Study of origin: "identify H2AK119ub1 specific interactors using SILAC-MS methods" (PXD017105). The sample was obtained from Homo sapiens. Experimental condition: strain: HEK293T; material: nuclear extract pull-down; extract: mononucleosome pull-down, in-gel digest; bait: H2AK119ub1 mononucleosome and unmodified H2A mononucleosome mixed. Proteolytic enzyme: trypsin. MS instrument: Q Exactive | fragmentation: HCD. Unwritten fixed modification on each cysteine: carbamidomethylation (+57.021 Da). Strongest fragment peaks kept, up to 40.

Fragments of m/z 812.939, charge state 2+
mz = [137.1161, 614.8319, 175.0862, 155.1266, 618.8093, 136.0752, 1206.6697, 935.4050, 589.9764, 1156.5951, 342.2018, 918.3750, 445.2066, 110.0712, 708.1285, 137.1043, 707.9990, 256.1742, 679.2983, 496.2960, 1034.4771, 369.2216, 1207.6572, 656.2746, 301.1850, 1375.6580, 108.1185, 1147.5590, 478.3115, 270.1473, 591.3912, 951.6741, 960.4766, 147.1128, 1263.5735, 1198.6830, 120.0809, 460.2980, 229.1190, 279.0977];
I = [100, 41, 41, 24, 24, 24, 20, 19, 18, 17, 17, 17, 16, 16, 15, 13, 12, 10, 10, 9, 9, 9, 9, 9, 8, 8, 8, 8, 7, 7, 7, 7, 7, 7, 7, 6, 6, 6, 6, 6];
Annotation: y1 +K(+8) at 155.1266; y5 at 679.2983; y7 +QQ at 935.4050; y8 +V at 1034.4771; y9 +L at 1147.5590; y11 +LD at 1375.6580; b4 at 478.3115; b5 +L at 591.3912; y1-H2O at 137.1161; y7-NH3 at 918.3750; b4-H2O at 460.2980; internal-LLD at 342.2018; imm. Y at 136.0752
Sequence: K(+8)LLDLVQQSCNYK(+8), probability 99%
Chemical formula: C58[13C]12H117N15[15N]4O22S
Matched intensity: 42%
Protein match: NHP2-like protein 1 (SNU13, P55769)
Position in protein: 21-33
Measured neutral mass: 1623.863 Da
Order not shown by the fragments: K1-L2, L3-D4, S9-Y12